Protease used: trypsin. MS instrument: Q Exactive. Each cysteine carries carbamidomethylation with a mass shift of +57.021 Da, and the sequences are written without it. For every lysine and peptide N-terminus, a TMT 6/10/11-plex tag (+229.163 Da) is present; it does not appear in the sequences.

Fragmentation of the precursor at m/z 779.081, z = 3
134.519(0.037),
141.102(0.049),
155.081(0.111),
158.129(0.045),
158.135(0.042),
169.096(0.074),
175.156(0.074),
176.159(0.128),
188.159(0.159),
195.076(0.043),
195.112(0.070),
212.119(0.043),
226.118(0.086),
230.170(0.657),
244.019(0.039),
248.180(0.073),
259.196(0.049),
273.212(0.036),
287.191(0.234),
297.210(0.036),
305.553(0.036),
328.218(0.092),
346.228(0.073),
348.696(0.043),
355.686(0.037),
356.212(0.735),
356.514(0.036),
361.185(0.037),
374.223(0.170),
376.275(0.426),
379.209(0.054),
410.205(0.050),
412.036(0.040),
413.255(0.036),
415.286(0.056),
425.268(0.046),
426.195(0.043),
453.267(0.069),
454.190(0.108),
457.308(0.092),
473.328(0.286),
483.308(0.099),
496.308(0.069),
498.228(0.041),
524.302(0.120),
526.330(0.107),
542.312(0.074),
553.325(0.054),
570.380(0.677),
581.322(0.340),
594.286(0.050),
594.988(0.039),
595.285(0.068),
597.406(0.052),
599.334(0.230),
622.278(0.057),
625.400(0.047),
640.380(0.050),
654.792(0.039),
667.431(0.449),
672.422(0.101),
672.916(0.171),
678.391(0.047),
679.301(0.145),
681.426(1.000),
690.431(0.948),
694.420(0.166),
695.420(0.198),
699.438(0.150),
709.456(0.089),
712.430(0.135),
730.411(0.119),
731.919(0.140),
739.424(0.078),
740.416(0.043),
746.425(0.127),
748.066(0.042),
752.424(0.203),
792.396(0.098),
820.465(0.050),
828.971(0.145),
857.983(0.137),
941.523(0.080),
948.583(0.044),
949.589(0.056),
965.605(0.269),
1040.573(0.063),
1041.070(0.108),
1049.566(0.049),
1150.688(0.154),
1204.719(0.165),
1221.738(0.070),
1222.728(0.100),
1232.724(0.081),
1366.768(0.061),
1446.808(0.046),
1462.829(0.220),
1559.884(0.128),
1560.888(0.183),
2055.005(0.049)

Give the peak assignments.
| m/z | ion |
|---|---|
| 376.28 | y_1 +K |
| 473.33 | y_2 +P |
| 570.38 | y_3 +P |
| 965.61 | y_7 |
| 483.31 | y_7++ |
| 1150.69 | y_9 +GQ |
| 1462.83 | y_12 +PSQ |
| 731.92 | y_12++ |
| 1559.88 | y_13 +P |
| 828.97 | y_14++ +P |
| 941.52 | y_17++ +PAG |
| 287.19 | b_1 +G |
| 454.19 | b_2 +S[Phospho] |
| 622.28 | b_4 +PA |
| 679.30 | b_5 +G |
| 709.46 | y_4-NH3 |
| 948.58 | y_7-NH3 |
| 820.47 | y_14-NH3++ |
| 356.21 | b_2-H3PO4 |
| 453.27 | b_3-H3PO4 |
| 524.30 | b_4-H3PO4 |
| 581.32 | b_5-H3PO4 |
| 259.20 | a_1 |
| 426.20 | a_2 |
| 594.29 | a_4 |
| 746.43 | p-H3PO4+++ |
| 226.12 | int PAG |
| 410.21 | int PPSQ |
| 498.23 | int PSQGQ |
| 595.29 | int PPSQGQ |
| 230.17 | intact tag |
| 1560.89 | y_13 13C |

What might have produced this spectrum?
GS[Phospho]PAGPPPSQGQPAARPPK (almost certain, 99%)

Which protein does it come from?
Protein cramped-like (CRAMP1, Q96RY5), residues 644 to 662.

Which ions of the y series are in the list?
y1, y2, y3, y7, y9, y12, y13, y14 and y17.

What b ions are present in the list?
b1, b2, b4 and b5.